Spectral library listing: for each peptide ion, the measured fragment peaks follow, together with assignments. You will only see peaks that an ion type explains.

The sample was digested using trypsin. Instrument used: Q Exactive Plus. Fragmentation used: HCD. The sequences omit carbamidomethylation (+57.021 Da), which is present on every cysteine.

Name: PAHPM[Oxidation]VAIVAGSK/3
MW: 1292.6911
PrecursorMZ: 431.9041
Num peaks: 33
104.0529 11 Imm-M
110.0712 71 Imm-H
129.1019 100 y1-H2O
130.0859 47 y1-NH3
141.1016 11 a2
143.1175 24 internal VA-CO
147.1123 70 y1
157.1330 13 internal AI-CO
171.1120 16 internal VA
173.0913 9 y4-NH3++
185.1279 9 internal AI
185.1644 16 internal IV-CO
209.1026 9 internal AH
213.1577 7 internal IV
216.1336 7 y2-H2O
234.1441 17 y2
245.0938 13 internal PM[Oxidation]
275.6247 34 b5++
291.1653 24 y3
306.1547 27 b3
325.1576 20 b6++
360.6774 10 b7++
362.2019 46 y4
443.2625 9 y5-H2O
461.2707 32 y5
550.2427 19 b5
574.3564 20 y6
621.3129 7 a6
645.3902 14 y7
649.3101 12 b6
656.3481 8 b7-CH4SO
720.3458 19 b7
833.4284 7 b8
Probability: 90%
Close rivals: PAHP[Oxidation]MVAIVAGSK (10%)

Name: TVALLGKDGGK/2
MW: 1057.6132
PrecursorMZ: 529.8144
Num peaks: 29
74.0604 13 a1
84.0810 60 Imm-K-NH3
86.0966 88 Imm-L/I
129.1018 100 y1-H2O
130.0857 26 y1-NH3
143.1174 8 internal VA-CO
147.1122 41 y1
157.1328 13 internal AL-CO
171.1122 6 internal VA
173.1276 59 a2
185.1275 8 internal AL
186.1229 10 y2-H2O
187.1075 5 y2-NH3
201.1224 38 b2
204.1336 7 y2
244.1291 5 y3-NH3
244.1646 12 a3
261.1551 11 y3
272.1586 21 b3
337.6935 6 y7++
376.1809 20 y4
385.2438 7 b4
429.7552 9 y9++
486.2643 6 y5-H2O
504.2782 5 y5
561.2966 18 y6
674.3822 17 y7
787.4651 7 y8
858.5002 18 y9
Probability: 99%

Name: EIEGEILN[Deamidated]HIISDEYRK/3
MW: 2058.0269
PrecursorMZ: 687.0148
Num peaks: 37
147.1119 35 y1
159.0749 9 internal EG-CO
173.1276 17 internal IS-CO
187.0697 23 internal EG
199.1795 16 internal IL-CO
201.1223 24 internal IS
215.1378 100 a2
225.1217 28 b2-H2O
227.1741 9 internal IL
229.1163 10 internal LN[Deamidated]
243.1320 22 b2
253.0918 12 internal N[Deamidated]H
298.1016 15 internal EGE-H2O
300.1534 12 internal IEG
316.1121 17 internal EGE
354.1646 10 b3-H2O
366.1749 22 internal LN[Deamidated]H
411.1840 11 b4-H2O
466.2757 18 y3
479.2597 14 internal ILN[Deamidated]H
580.8036 21 y9++
595.3167 24 y4
638.3174 15 y10++
694.8580 19 y11++
710.3442 13 y5
751.3992 30 y12++
797.3718 50 y6
835.4211 11 y14-H2O++
835.9120 12 y14-NH3++
844.4312 39 y14++
892.4544 9 y7-H2O
899.9484 19 y15-H2O++
908.9528 30 y15++
910.4575 71 y7
1023.5425 28 y8
1160.5983 19 y9
1275.6296 18 y10
Probability: 99%

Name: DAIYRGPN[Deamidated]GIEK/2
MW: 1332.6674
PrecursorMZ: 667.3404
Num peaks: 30
102.0551 20 Imm-E
127.0865 7 internal GP-CO
129.1022 100 y1-H2O
130.0862 55 y1-NH3
136.0757 25 Imm-Y
143.1178 18 internal GI-CO
147.1125 91 y1
155.0814 7 internal GP
159.0763 17 a2
171.1126 16 internal GI
187.0713 17 b2
258.1442 54 y2-H2O
276.1539 32 y2
300.1543 14 b3
321.1590 8 y6-NH3++
446.2599 40 y4
561.2925 6 y5
574.3064 15 y10++
609.8279 23 y11++
619.3184 18 b5
658.3354 17 y6
676.3380 10 b6
773.3904 8 b7
888.4193 73 b8
945.4377 41 b9
1030.5315 32 a10
1034.5234 20 y9
1058.5261 27 b10
1159.5780 15 a11
1187.5709 22 b11
Probability: 99%